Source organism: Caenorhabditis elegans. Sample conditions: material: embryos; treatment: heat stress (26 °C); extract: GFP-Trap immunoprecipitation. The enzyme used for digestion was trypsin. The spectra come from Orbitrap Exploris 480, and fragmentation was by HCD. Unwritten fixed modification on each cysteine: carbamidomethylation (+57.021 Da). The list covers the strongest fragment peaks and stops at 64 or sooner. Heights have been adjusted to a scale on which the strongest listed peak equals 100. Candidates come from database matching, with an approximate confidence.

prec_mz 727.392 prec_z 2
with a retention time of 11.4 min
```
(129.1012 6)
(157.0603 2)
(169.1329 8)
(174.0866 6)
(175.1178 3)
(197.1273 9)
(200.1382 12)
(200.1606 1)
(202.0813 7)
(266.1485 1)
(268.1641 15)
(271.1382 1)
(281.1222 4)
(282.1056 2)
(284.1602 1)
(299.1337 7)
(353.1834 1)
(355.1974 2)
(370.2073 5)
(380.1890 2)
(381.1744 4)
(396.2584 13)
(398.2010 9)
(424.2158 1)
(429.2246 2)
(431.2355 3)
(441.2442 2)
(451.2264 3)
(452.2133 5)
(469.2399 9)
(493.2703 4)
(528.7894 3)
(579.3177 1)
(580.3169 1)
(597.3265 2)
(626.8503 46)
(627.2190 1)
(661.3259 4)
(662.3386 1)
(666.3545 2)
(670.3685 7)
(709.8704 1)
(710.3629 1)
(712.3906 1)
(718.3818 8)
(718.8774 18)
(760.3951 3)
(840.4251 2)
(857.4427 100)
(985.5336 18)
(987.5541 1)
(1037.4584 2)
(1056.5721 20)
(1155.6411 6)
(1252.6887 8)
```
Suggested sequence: NSPVAKPVTEQQR
Match confidence: 99%
Next best: none
PTMs: none
Calculated monoisotopic mass: 1452.7685 Da
Matched intensity: 94%
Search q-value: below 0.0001
From protein: DnaJ homolog subfamily C member 2 (dnj-11, Q94216)
Protein positions: 48-60
Observed mass: 1452.769 Da
Ion assignments: y1 = 175.1178, y3 = 431.2355, y5 = 661.3259, y6 = 760.3951, y7 = 857.4427, y7^2+ = 429.2246, y8 = 985.5336, y8^2+ = 493.2703, y9 = 1056.5721, y9^2+ = 528.7894, y10 = 1155.6411, y11 = 1252.6887, y11^2+ = 626.8503, y12^2+ = 670.3685, b2 = 202.0813, b3 = 299.1337, b4 = 398.2010, b5 = 469.2399, b6 = 597.3265, y7-NH3 = 840.4251, b3-H2O = 281.1222, b3-NH3 = 282.1056, b4-H2O = 380.1890, b4-NH3 = 381.1744, b5-H2O = 451.2264, b5-NH3 = 452.2133, b6-H2O = 579.3177, a2 = 174.0866, a3 = 271.1382, a4 = 370.2073, a5 = 441.2442, p-H2O^2+ = 718.3818, p-NH3^2+ = 718.8774, internal PV-CO = 169.1329, internal PV = 197.1273, internal AK = 200.1382, internal SPV-H2O = 266.1485, internal PVA = 268.1641, internal SPV = 284.1602, internal SPVA = 355.1974, internal PVAK = 396.2584